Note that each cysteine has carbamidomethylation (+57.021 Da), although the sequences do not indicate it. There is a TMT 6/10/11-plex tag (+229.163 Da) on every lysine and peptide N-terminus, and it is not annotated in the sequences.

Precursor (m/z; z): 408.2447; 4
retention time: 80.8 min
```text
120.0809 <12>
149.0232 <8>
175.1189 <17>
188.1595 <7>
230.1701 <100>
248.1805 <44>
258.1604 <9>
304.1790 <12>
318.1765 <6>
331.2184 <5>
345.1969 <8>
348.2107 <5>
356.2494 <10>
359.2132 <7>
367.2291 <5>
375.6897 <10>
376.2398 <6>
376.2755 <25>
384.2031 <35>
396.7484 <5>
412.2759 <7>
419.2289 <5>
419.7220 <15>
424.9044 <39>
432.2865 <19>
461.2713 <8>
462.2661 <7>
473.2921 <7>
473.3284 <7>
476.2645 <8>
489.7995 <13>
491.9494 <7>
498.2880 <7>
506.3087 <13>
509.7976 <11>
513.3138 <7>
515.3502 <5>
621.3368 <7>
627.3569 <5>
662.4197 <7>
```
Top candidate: ERHDAIFRK
Reliability: 99%
Runners-up: n/a
Modified residues: only the fixed ones
Elemental formula: C67[13C]8H122N20[15N]2O18
Error: -1.2 ppm
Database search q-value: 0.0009
Organism: Homo sapiens
Peak labels:
376.28	y1
432.29	y5 2+
489.80	y6 2+
359.21	b1
258.16	b2 2+
384.20	b4 2+
419.72	b5 2+
476.26	b6 2+
515.35	y2-NH3
662.42	y3-NH3
498.29	b2-NH3
318.18	b3-NH3 2+
375.69	b4-NH3 2+
331.22	a1
120.08	imm(F)
230.17	tag ion

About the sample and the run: Taxonomy: Homo sapiens. Recorded for this sample: material: lung tissue; clinical group: never-smoker lung adenocarcinoma without EGFR or ALK alteration; extract: tryptic peptides, high-pH reversed-phase fraction, global proteome; fraction: 1. Protein digestion was performed with trypsin. Setup: Q Exactive, HCD.